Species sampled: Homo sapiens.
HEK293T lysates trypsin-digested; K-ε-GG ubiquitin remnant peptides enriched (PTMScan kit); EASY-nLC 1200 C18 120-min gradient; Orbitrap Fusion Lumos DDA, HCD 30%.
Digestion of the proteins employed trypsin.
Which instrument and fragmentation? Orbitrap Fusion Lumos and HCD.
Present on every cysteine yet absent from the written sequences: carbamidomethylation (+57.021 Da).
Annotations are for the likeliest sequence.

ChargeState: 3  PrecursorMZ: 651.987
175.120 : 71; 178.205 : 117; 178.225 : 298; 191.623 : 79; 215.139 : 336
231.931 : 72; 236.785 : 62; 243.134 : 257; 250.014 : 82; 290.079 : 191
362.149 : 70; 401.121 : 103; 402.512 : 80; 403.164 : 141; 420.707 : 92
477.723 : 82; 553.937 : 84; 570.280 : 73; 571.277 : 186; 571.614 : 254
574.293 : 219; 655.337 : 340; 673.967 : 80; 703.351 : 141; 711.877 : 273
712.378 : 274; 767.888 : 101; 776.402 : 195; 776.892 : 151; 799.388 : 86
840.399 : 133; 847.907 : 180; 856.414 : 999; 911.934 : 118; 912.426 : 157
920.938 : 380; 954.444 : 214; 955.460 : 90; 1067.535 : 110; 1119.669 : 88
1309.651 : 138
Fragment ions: 175.120 is y(1) +R, 574.293 is y(5), 840.399 is y(7) +HE, 420.707 is y(7) 2+, 954.444 is y(8) +N, 477.723 is y(8) 2+, 1067.535 is y(9) +I, 1309.651 is y(10) +K[+114.0429], 655.337 is y(10) 2+, 711.877 is y(11) 2+ +I, 776.402 is y(12) 2+ +E, 856.414 is y(13) 2+ +C, 571.277 is y(13) 3+, 920.938 is y(14) 2+ +E, 243.134 is b(2) +IE, 403.164 is b(3) +C, 767.888 is y(12)-NH3 2+, 847.907 is y(13)-NH3 2+, 911.934 is y(14)-H2O 2+, 912.426 is y(14)-NH3 2+, 215.139 is a(2), 290.079 is EC internal, 571.614 is y(13) 3+ 13C, 712.378 is y(11) 2+ 13C
Putative peptide: IECEIK[+114.0429]INHEGEVNR (99%)
Modified residues: a diglycine remnant of ubiquitin on K6 | Chemical formula: C80H132N26O29S | Calculated mass: 1952.9374 Da | Bonds covered: 10 of 14 | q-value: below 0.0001 | Source protein: Histone-binding protein RBBP7 (RBBP7, Q16576) | Organism: Homo sapiens | Residues whose order the peaks leave open: H9-E10, G11-N14